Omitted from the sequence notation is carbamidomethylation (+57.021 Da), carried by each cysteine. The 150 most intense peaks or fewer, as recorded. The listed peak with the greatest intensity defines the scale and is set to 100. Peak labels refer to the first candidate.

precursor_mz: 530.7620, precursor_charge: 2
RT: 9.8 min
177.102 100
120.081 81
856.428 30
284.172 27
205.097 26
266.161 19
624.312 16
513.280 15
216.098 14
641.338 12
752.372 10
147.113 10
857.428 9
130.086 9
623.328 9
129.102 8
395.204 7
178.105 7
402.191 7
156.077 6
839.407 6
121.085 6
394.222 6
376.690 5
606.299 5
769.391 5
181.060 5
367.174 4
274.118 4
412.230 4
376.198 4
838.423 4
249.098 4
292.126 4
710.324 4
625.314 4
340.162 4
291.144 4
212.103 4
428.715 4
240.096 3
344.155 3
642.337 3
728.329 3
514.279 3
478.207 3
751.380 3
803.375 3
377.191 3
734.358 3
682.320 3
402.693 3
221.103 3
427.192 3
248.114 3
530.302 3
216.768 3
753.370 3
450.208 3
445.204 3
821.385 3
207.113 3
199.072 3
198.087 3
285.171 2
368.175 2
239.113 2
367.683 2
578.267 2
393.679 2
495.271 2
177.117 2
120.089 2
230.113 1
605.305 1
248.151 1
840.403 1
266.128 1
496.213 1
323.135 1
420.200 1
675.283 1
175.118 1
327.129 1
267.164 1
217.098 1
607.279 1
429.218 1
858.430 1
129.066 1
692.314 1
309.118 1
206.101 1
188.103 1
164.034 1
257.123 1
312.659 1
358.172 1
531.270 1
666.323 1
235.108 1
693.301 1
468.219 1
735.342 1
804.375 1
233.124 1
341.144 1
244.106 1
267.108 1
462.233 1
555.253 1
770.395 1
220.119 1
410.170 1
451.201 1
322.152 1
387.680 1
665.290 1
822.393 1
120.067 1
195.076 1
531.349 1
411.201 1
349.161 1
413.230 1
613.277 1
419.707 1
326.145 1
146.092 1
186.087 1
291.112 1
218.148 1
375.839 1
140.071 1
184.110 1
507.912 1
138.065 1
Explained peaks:
ion	m/z
y1	147.113
y2	284.172
y3	412.230
y4	513.280
y5	641.338
y6	769.391
y7	856.428
y7^2	428.715
b2	205.097
b3	292.126
y1-H2O	129.102
y1-NH3	130.086
y2-H2O	266.161
y3-H2O	394.222
y3-NH3	395.204
y4-H2O	495.271
y5-H2O	623.328
y5-NH3	624.312
y5-NH3^2	312.659
y6-H2O	751.380
y6-NH3	752.372
y6-H2O^2	376.198
y6-NH3^2	376.690
y7-H2O	838.423
y7-NH3	839.407
y7-H2O^2	419.707
y7-NH3^2	420.200
b3-H2O	274.118
a2	177.102
int(SQ-CO)	188.103
int(SQ-H2O)	198.087
int(FS-CO)	207.113
int(QT-H2O)	212.103
int(SQ)	216.098
int(FS-H2O)	217.098
int(QT)	230.113
int(FS)	235.108
int(QQ)	257.123
int(SQQ-H2O)	326.145
int(QQT-H2O)	340.162
int(SQQ)	344.155
int(TQH-H2O)	349.161
int(QQT)	358.172
int(TQH)	367.174
int(SQQT)	445.204
immonium F	120.081
immonium F M+1	121.085
a2 M+1	178.105
b2 M+1	206.101
y2-H2O M+1	267.164
int(TQH) M+1	368.175
y6-NH3^2 M+1	377.191
y3 M+1	413.230
y7^2 M+1	429.218
y4 M+1	514.279
y5-NH3 M+1	625.314
y5 M+1	642.337
y6-NH3 M+1	753.370
y6 M+1	770.395
y7-NH3 M+1	840.403
y7 M+1	857.428
y7 M+2	858.430
Call: GFSQQTQHK, high
Chemical formula: C45H69N15O15; Precursor error: -0.3 ppm; Matched intensity: 80%; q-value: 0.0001; Precursor neutral mass: 1059.509 Da

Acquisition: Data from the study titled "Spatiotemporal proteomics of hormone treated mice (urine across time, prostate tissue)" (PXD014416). Sample source (organism): Mus musculus. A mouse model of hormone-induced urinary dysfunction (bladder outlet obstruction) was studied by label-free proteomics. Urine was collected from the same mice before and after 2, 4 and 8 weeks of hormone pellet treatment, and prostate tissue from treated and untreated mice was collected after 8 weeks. Sample conditions: material: prostate; treatment: untreated; time: 8 weeks. Protein digestion was performed with trypsin. The instrument was Q Exactive, and the fragmentation method was HCD.